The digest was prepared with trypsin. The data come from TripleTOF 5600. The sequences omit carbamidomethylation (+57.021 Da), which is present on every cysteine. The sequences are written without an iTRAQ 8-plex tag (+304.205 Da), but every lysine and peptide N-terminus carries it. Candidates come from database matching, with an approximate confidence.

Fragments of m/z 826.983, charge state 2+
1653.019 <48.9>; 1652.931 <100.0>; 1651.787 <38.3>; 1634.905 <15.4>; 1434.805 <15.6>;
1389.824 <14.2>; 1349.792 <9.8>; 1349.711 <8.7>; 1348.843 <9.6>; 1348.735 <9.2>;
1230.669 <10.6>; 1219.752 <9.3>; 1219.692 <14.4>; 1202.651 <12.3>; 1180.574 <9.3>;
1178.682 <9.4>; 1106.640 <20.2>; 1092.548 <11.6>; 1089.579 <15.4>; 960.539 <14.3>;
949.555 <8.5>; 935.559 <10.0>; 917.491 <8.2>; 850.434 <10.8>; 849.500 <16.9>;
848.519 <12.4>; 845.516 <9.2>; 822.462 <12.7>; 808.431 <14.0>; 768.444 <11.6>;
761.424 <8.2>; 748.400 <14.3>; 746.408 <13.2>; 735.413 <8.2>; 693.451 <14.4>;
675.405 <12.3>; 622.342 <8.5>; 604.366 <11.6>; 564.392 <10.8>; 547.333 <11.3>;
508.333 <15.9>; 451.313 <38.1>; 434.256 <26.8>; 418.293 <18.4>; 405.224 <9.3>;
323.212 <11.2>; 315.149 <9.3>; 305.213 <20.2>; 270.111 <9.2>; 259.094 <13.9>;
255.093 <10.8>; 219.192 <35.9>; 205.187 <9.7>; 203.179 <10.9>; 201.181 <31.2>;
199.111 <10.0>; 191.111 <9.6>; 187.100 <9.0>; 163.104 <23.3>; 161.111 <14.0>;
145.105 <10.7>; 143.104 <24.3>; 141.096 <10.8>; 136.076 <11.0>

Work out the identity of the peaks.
{"451.313": "y1 +K", "564.392": "y2 +L", "693.451": "y3 +E", "1106.640": "y8", "434.256": "b1 +E", "547.333": "b2 +I", "604.366": "b3 +G", "675.405": "b4 +A", "845.516": "b6 +AV", "960.539": "b7 +D", "1089.579": "b8 +E", "1202.651": "b9 +L", "305.213": "intact tag"}

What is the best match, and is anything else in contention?
EIGAAVDELK
Confidence in the match: firm
Next best: n/a

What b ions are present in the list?
b1, b2, b3, b4, b6, b7, b8 and b9.